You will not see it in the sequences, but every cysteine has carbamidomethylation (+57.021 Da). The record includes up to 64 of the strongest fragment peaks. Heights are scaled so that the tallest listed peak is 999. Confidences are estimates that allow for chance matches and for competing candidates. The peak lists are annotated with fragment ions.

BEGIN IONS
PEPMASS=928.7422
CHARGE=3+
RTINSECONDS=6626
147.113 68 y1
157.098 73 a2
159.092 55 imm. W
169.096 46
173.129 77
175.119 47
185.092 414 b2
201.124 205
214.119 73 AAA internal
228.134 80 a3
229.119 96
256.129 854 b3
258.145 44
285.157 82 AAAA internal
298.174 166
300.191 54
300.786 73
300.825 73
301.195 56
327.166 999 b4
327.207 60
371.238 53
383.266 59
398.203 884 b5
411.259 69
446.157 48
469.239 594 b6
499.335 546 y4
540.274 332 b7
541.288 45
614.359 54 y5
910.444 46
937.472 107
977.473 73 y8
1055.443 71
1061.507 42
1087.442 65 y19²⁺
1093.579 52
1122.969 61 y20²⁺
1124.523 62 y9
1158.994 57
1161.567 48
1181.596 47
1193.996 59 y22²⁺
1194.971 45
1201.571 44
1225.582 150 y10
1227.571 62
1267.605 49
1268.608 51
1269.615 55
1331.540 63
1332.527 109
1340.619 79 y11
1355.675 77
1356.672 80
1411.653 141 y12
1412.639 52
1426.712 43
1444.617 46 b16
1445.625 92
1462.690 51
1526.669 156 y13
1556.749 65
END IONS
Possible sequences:
- [+42.0106]-AAAAAAAAGDSDSWDADTFSM[+15.9949]EDPVRK (prob. 99%)
PTMs: acetylation on the N-terminus and oxidation on M21 | Molecular formula: C116H174N32O46S | Calculated monoisotopic mass: 2783.1981 Da | Explained intensity: 69% | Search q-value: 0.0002 | From protein: Eukaryotic translation initiation factor 3 subunit J (Eif3j, A0JPM9) | Location: 2-28

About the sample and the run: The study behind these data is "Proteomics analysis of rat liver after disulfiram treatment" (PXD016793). The analysed material came from Rattus norvegicus. The peptides come from proteins digested with trypsin. The peptide ions were fragmented by HCD; the mass spectrometer was Q Exactive.